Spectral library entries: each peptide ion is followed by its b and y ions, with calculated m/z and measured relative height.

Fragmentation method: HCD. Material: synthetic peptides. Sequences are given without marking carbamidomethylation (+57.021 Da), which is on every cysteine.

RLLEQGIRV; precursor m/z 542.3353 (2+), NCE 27
118.086 13 y1
349.203 13 b6^2
483.796 99 b8^2
512.319 100 b4
572.352 78 y5
640.378 22 b5
697.399 40 b6
810.483 44 b7
814.478 15 y7
927.562 44 y8

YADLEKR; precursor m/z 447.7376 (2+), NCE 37
175.119 77 y1
235.108 21 b2
273.174 10 y4^2
303.214 79 y2
330.687 14 y5^2
350.135 15 b3
366.206 13 y6^2
432.257 33 y3
545.341 81 y4
660.367 100 y5
731.405 85 y6

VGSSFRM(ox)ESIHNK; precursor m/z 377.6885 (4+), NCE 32
131.081 10 y2^2
147.113 53 y1
157.097 19 b2
199.611 11 y3^2
244.129 28 b3
261.156 100 y2
393.198 11 y9^3
398.215 75 y3
422.208 13 y10^3
511.299 17 y4
515.759 16 y8^2
589.293 33 y9^2
598.331 25 y5
624.296 24 b11^2
632.809 59 y10^2

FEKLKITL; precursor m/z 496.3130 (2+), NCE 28
132.102 22 y1
233.150 79 y2
277.118 57 b2
323.700 1 b5^2
346.234 6 y3
358.257 33 y6^2
380.242 8 b6^2
405.213 10 b3
422.779 18 y7^2
430.766 56 b7^2
474.329 24 y4
518.297 28 b4
587.413 43 y5
646.392 16 b5
715.508 100 y6
759.476 39 b6
844.550 20 y7
860.524 11 b7

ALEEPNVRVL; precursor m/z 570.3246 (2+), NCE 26
132.102 1 y1
185.128 39 b2
231.170 2 y2
314.171 20 b3
349.221 25 y6^2
387.271 8 y3
413.743 1 y7^2
443.214 12 b4
455.243 2 b8^2
478.264 3 y8^2
486.340 2 y4
504.777 1 b9^2
534.806 3 y9^2
600.383 3 y5
697.436 100 y6
753.378 1 b7
826.478 32 y7
909.479 2 b8
955.521 46 y8
1008.547 1 b9

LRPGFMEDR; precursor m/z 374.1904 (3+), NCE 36
175.119 100 y1
270.192 45 b2
290.146 60 y2
419.188 69 y3
424.267 58 b4
550.229 42 y4
571.335 37 b5
754.319 7 y6

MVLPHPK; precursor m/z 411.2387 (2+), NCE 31
147.113 6 y1
231.116 88 b2
239.642 4 y4^2
244.166 99 y2
296.184 6 y5^2
344.200 4 b3
381.224 60 y3
478.277 99 y4
578.312 1 b5
591.361 100 y5
690.430 57 y6

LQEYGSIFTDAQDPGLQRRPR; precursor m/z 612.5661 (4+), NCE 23
242.150 48 b2
327.202 31 y8^3
371.193 13 b3
408.230 1 y10^3
431.909 6 y11^3
470.252 7 y12^3
490.299 92 y8^2
503.934 21 y13^3
534.256 4 b4
547.812 12 y9^2
552.957 31 y14^3
590.652 4 y15^3
611.842 28 y10^2
619.662 3 y16^3
638.670 17 y17^3
647.360 31 y11^2
678.309 12 b6
693.024 27 y18^3
704.874 54 y12^2
736.038 100 y19^3
755.398 68 y13^2
778.724 10 y20^3
791.393 18 b7
828.932 38 y14^2
885.474 4 y15^2
928.990 2 y16^2
938.462 4 b8
957.501 9 y17^2
1039.032 1 y18^2
1039.510 2 b9
1154.536 2 b10
1468.659 1 b13

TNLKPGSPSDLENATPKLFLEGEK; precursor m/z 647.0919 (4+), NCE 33
147.113 24 y1
216.098 100 b2
276.155 6 y2
329.182 27 b3
333.177 42 y3
349.695 2 b7^2
398.222 7 b8^2
441.738 3 b9^2
457.277 3 b4
462.219 21 y4
482.279 5 y8^2
499.251 6 b10^2
530.805 28 y9^2
555.793 2 b11^2
575.304 20 y5
581.329 13 y10^2
584.304 2 b17^3
611.351 4 b6
616.848 5 y11^2
620.314 2 b12^2
629.995 29 y17^3
659.005 1 y18^3
673.869 29 y12^2
698.383 35 b7
710.364 13 y20^3
712.854 1 b14^2
722.372 27 y6
738.391 38 y13^2
753.062 8 y21^3
794.933 24 y14^2
795.436 21 b8
828.771 1 y23^3
835.456 28 y7
852.446 32 y15^2
882.468 5 b9
895.962 33 y16^2
932.494 3 b18^2
944.489 19 y17^2
963.551 8 y8
988.005 4 y18^2
997.495 15 b10
1016.515 4 y19^2
1060.604 74 y9
1065.042 30 y20^2
1110.579 2 b11
1161.651 17 y10
1232.688 8 y11
1346.731 9 y12
1475.774 5 y13
1588.858 1 y14